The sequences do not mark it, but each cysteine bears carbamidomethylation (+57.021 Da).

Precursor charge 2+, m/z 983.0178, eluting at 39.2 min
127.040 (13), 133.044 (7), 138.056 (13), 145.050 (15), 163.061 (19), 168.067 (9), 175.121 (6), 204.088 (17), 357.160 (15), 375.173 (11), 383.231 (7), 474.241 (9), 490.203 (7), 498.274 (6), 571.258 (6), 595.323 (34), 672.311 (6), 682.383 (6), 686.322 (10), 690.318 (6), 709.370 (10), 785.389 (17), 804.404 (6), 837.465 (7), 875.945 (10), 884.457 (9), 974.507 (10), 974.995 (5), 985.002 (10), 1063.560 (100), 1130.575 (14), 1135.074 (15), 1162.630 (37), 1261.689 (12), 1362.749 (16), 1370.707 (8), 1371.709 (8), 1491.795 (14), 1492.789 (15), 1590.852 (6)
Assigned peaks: 175.121 y1 +R | 498.274 y4 +PPE | 595.323 y5 +P | 709.370 y6 +N | 837.465 y7 +K | 1063.560 y9 +PE | 1162.630 y10 +V | 1261.689 y11 +V | 1362.749 y12 +T | 1491.795 y13 +E | 1590.852 y14 +V | 875.945 y15++ +C | 375.173 b3 +ITC | 474.241 b4 +V | 1370.707 b12 | 357.160 b3-H2O | 686.322 b6-H2O | 785.389 b7-H2O | 884.457 b8-H2O | 974.507 prec-NH3++ | 490.203 int(TCVE) | 133.044 imm. C(cam) | 1371.709 b12 isotope | 1492.789 y13 isotope
Sequence: ITCVETVVPEKNPPPER (99%)
PTMs: only the fixed ones
Formula: C85H141N23O28S
Theoretical neutral mass: 1964.0037 Da
Intensity explained: 70%
Bond coverage: 12 of 16

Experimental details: Organism: Homo sapiens. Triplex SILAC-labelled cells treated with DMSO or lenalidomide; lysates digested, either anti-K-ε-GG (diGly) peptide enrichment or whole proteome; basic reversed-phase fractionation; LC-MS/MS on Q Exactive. Conditions of this sample: extract: whole proteome; method: triplex SILAC (light/medium/heavy), basic reversed-phase fractionation, Q Exactive; silac mix: light DMSO, medium lenalidomide 1 uM, heavy lenalidomide 10 uM; fraction: 19. The digest was prepared with trypsin. The data were collected using HCD fragmentation.